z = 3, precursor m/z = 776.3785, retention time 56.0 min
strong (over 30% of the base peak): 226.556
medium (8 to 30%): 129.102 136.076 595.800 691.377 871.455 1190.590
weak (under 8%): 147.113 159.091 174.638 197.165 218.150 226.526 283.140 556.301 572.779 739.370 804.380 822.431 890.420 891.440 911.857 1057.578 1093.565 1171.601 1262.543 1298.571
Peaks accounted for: {"y1-H2O": 129.102, "immonium Y": 136.076, "y8": 890.420, "y2": 218.150, "y11": 1262.543, "y1": 147.113}
Best hit: KISTLYDMLDEQDATNRDAK (confidence 0.60)
Measured neutral mass: 2326.114 Da

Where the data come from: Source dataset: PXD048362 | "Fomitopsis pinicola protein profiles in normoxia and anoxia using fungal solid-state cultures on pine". The material is from Fomitopsis pinicola. Digest: trypsin. MS used: Orbitrap Exploris 480.